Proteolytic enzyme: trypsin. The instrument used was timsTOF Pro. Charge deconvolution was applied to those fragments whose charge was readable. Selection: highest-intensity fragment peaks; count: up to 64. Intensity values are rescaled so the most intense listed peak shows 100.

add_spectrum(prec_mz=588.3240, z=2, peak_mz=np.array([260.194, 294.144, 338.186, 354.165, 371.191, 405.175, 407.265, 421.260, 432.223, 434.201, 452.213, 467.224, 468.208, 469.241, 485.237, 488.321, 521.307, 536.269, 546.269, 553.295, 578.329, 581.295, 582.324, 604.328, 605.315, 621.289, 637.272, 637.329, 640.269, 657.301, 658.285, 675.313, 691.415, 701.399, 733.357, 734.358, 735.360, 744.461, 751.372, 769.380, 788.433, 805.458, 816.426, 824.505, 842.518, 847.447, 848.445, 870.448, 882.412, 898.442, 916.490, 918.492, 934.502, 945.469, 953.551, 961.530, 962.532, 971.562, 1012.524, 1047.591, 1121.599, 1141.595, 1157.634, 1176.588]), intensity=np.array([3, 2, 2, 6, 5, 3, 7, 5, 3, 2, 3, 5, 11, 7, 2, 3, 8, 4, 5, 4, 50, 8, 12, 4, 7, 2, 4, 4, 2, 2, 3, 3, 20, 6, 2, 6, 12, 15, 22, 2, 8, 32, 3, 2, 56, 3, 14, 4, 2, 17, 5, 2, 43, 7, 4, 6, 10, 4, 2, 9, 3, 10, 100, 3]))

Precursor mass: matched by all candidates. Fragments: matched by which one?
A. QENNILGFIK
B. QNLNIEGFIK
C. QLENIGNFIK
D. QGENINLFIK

Option: C; peptide: QLENIGNFIK.

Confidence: 0.99
Ions assigned:
y(5): 578.329
y(8): 934.502
y(7): 805.458
b(7)-H2O: 751.372
y(6): 691.415
b(8)-H2O: 898.442
b(4)-NH3: 468.208
y(9): 1047.591
y(7)-NH3: 788.433
y(4): 521.307
b(5)-NH3: 581.295
y(3): 407.265
b(3)-NH3: 354.165
y(8)-H2O: 916.490
b(3): 371.191
b(4)-H2O: 467.224
b(6)-H2O: 637.329
IGNF internal: 432.223
y(2): 260.194
b(4): 485.237
b(7): 769.380
b(9)-NH3: 1012.524